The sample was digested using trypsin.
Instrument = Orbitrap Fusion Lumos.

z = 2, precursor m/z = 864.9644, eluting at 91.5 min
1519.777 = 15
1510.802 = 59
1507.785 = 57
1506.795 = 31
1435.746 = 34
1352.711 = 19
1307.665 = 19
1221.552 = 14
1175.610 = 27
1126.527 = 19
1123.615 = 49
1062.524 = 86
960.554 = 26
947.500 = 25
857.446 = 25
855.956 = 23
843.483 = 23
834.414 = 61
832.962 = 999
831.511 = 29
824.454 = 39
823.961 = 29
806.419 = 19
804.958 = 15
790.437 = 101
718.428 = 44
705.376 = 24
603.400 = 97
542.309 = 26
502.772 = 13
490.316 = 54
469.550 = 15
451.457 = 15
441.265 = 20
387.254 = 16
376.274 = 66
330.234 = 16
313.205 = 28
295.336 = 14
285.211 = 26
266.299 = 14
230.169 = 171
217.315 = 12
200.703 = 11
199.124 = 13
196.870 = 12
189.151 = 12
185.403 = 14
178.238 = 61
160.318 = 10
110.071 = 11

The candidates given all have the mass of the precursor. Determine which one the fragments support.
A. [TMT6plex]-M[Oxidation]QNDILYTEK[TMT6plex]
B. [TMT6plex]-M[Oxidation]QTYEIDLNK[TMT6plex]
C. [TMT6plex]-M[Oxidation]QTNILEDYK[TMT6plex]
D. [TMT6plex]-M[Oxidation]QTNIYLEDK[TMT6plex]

Candidate B, [TMT6plex]-M[Oxidation]QTYEIDLNK[TMT6plex]. b and y ions with a match: 2 for A, 9 for B, 3 for C and 3 for D.

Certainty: high
Assigned peaks: 230.169 -> intact tag, 376.274 -> y(1), 441.265 -> b(2)-CH4SO, 490.316 -> y(2), 542.309 -> b(3)-CH4SO, 603.400 -> y(3), 705.376 -> b(4)-CH4SO, 718.428 -> y(4), 831.511 -> y(5), 832.962 -> precursor-CH4SO++, 834.414 -> b(5)-CH4SO, 855.956 -> precursor-H2O++, 947.500 -> b(6)-CH4SO, 960.554 -> y(6), 1062.524 -> b(7)-CH4SO, 1123.615 -> y(7), 1126.527 -> b(7), 1175.610 -> b(8)-CH4SO, 1352.711 -> y(9)